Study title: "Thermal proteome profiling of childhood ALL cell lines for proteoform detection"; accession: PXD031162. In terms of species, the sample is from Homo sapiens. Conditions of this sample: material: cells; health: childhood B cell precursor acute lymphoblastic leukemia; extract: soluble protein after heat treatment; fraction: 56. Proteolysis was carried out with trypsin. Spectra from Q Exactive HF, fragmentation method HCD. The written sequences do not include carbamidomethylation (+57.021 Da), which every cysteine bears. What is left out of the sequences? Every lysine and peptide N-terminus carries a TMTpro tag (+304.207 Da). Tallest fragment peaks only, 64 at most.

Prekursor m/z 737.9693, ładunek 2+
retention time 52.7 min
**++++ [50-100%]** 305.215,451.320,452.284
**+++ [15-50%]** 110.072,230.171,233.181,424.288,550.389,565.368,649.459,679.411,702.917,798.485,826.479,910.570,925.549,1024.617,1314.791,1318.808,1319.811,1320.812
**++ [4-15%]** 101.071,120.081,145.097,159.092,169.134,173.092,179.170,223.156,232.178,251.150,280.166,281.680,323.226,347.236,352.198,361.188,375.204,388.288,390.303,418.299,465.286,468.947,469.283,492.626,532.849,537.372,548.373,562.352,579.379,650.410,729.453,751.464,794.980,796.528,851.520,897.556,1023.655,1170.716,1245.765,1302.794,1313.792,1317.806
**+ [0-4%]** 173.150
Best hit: FINFVVK
Certainty: secure
Modified residues: only the fixed ones
Mass error: +2.4 ppm
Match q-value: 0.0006
Species: Homo sapiens
Measured neutral mass: 1473.924 Da
Residues whose order the peaks leave open: none
Annotated peaks: immonium F = 120.081, tag ion = 305.215, internal NFV = 361.188, internal INF = 375.204, a1+ = 424.288, y1+ = 451.320, b1+ = 452.284, a2+ = 537.372, y2+ = 550.389, b2+ = 565.368, y3+ = 649.459, b3+ = 679.411, parent-NH3++ = 729.453, y4+ = 796.528, a4+ = 798.485, b4+ = 826.479, a5+ = 897.556, y5+ = 910.570, b5+ = 925.549, y6+ = 1023.655, b6+ = 1024.617